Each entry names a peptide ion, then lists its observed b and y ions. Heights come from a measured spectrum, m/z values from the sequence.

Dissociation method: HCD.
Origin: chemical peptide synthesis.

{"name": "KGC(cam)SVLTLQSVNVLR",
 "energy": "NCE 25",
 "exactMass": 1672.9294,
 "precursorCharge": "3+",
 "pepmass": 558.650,
 "moz": [175.119,288.203,300.695,344.211,373.697,387.271,408.240,430.239,464.782,494.268,501.314,532.255,537.784,600.383,644.340,645.339,687.415,693.874,746.387,815.473,859.471,928.557,987.529],
 "abundance": [14,14,4,7,13,7,18,13,7,8,56,15,16,35,4,41,100,7,63,61,33,5,10],
 "annotation": ["y(1)","y(2)","y(5)++","y(6)++","b(7)++","y(3)","y(7)++","b(8)++","y(8)++","b(9)++","y(4)","b(5)","b(10)++","y(5)","b(12)++","b(6)","y(6)","b(13)++","b(7)","y(7)","b(8)","y(8)","b(9)"]}

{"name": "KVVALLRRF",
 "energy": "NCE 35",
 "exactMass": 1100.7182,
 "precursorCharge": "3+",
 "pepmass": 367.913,
 "moz": [166.086,228.171,239.648,296.190,322.187,327.239,352.732,388.250,398.276,437.785,487.319,511.360,591.373,704.457,775.494,874.562],
 "abundance": [3,1,1,1,3,1,3,14,1,80,100,1,1,1,2,1],
 "annotation": ["y(1)","b(2)","y(3)++","y(4)++","y(2)","b(3)","y(5)++","y(6)++","b(4)","y(7)++","y(8)++","b(5)","y(4)","y(5)","y(6)","y(7)"]}

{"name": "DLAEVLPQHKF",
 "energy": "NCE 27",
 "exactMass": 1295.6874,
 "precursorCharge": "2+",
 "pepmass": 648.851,
 "moz": [166.086,229.118,294.181,300.155,328.679,385.221,429.198,431.240,434.756,499.277,528.266,534.795,559.299,566.311,591.338,641.350,656.352,738.403,769.436,866.462,868.504,997.547,1003.521,1068.584],
 "abundance": [7,46,14,43,2,2,47,15,4,9,43,40,3,1,8,14,100,1,44,1,27,19,4,18],
 "annotation": ["y(1)","b(2)","y(2)","b(3)","y(5)++","y(6)++","b(4)","y(3)","y(7)++","y(8)++","b(5)","y(9)++","y(4)","b(10)++","y(10)++","b(6)","y(5)","b(7)","y(6)","b(8)","y(7)","y(8)","b(9)","y(9)"]}

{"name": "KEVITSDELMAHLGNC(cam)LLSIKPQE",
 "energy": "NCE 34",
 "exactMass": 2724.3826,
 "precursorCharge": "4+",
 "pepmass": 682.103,
 "moz": [148.060,258.145,276.119,351.195,357.213,373.172,451.727,452.227,470.297,501.267,508.269,573.789,600.287,614.351,677.837,701.383,734.379,762.890,773.404,814.467,817.431,819.911,823.422,855.937,866.437,899.927,902.447,912.479,956.469,1015.531,1034.514],
 "abundance": [93,10,7,5,10,100,5,5,18,30,4,3,13,14,12,69,16,8,14,40,5,33,5,5,11,46,25,5,14,8,5],
 "annotation": ["y(1)","b(2)","y(2)","y(6)++","b(3)","y(3)","b(8)++","b(12)+++","b(4)","y(4)","b(9)++","b(10)++","b(16)+++","y(5)","b(12)++","y(6)","b(13)++","b(14)++","b(7)","y(7)","b(22)+++","b(15)++","y(22)+++","y(15)++","y(23)+++","b(16)++","b(8)","y(16)++","b(17)++","b(9)","y(18)++"]}

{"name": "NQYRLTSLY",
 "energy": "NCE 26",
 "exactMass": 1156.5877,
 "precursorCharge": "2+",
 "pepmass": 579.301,
 "moz": [182.081,243.109,295.165,338.182,382.197,388.706,406.172,432.222,483.245,488.764,522.280,562.273,596.329,675.357,752.430,776.405,863.437,915.493,976.521,1043.552],
 "abundance": [89,30,29,1,7,5,4,21,2,9,2,12,2,11,13,33,93,74,100,2],
 "annotation": ["y(1)","b(2)","y(2)","b(5)++","y(3)","b(6)++","b(3)","b(7)++","y(4)","b(8)++","y(8)++","b(4)","y(5)","b(5)","y(6)","b(6)","b(7)","y(7)","b(8)","y(8)"]}

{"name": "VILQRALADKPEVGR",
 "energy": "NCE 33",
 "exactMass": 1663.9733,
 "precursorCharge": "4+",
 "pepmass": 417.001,
 "moz": [175.119,213.160,232.140,279.156,331.209,343.203,436.235,447.253,460.251,484.948,522.642,528.296,557.304,610.404,685.399,726.918,800.426],
 "abundance": [14,8,7,41,21,6,2,5,22,21,5,1,100,3,5,5,3],
 "annotation": ["y(1)","b(2)","y(2)","y(5)++","y(3)","y(6)++","y(8)++","y(12)+++","y(4)","y(13)+++","y(14)+++","y(10)++","y(5)","b(5)","y(6)","y(13)++","y(7)"]}

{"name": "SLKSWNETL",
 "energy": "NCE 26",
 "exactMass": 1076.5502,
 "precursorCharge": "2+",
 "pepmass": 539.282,
 "moz": [132.102,201.123,233.150,329.218,358.690,362.192,416.250,423.211,473.735,476.235,602.330,716.373,845.415,877.441,946.463],
 "abundance": [58,43,100,8,10,5,8,35,28,5,14,22,89,72,37],
 "annotation": ["y(1)","b(2)","y(2)","b(3)","b(6)++","y(3)","b(4)","b(7)++","b(8)++","y(4)","b(5)","b(6)","b(7)","y(7)","b(8)"]}

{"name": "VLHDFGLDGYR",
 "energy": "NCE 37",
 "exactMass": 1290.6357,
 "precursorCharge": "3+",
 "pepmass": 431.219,
 "moz": [169.595,175.119,198.106,213.160,255.619,335.171,338.182,350.219,395.204,465.246,510.231,540.249,612.314,623.315,669.336,680.336,782.420,827.405,942.432],
 "abundance": [1,37,1,1,1,1,11,13,100,13,63,1,2,4,15,3,1,3,3],
 "annotation": ["y(2)++","y(1)","y(3)++","b(2)","y(4)++","b(6)++","y(2)","b(3)","y(3)","b(4)","y(4)","y(9)++","b(5)","y(5)","b(6)","y(6)","b(7)","y(7)","y(8)"]}

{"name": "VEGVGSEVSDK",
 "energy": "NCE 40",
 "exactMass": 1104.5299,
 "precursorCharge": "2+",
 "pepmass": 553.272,
 "moz": [147.113,229.118,262.140,286.140,349.172,448.240,529.262,577.283,664.315,721.336,820.405,877.426,1006.469],
 "abundance": [27,100,25,74,94,49,6,15,17,89,11,68,17],
 "annotation": ["y(1)","b(2)","y(2)","b(3)","y(3)","y(4)","b(6)","y(5)","y(6)","y(7)","y(8)","y(9)","y(10)"]}

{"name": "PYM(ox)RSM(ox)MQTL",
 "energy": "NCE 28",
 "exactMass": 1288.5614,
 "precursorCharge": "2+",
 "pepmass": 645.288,
 "moz": [132.102,233.150,261.123,529.217,579.741,929.368,1029.453,1057.426],
 "abundance": [30,53,54,100,85,50,73,33],
 "annotation": ["y(1)","y(2)","b(2)","b(8)++","b(9)++","b(7)","y(8)","b(8)"]}

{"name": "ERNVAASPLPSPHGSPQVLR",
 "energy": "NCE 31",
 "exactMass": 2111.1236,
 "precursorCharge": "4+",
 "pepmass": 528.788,
 "moz": [175.119,250.135,285.653,286.151,288.203,306.695,321.172,364.688,392.216,400.194,413.214,447.251,462.261,495.778,499.262,539.294,570.299,587.820,612.383,641.337,644.362,692.888,699.415,728.369,736.404,756.436,771.923,893.495,938.505,990.548,1077.580,1174.633],
 "abundance": [5,3,3,4,1,4,1,3,5,9,6,23,4,52,21,6,28,100,11,40,15,24,6,32,10,28,5,9,1,12,4,11],
 "annotation": ["y(1)","b(4)++","b(5)++","b(2)","y(2)","y(5)++","b(6)++","b(7)++","y(11)+++","b(3)","b(8)++","y(8)++","y(13)+++","y(9)++","b(4)","y(10)++","b(5)","y(11)++","y(5)","b(6)","y(12)++","y(13)++","y(6)","b(7)","y(14)++","y(7)","y(15)++","y(8)","b(9)","y(9)","y(10)","y(11)"]}

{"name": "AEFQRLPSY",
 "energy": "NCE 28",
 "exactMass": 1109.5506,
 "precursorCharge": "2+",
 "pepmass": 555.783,
 "moz": [182.081,201.087,269.113,316.661,348.155,366.166,373.203,421.730,455.743,465.246,479.250,632.315,635.351,745.399,763.410,910.478,929.484,1039.521],
 "abundance": [26,49,8,3,7,56,4,7,32,5,6,26,27,70,41,100,19,2],
 "annotation": ["y(1)","b(2)","y(2)","b(5)++","b(3)","y(3)","b(6)++","b(7)++","y(7)++","b(8)++","y(4)","b(5)","y(5)","b(6)","y(6)","y(7)","b(8)","y(8)"]}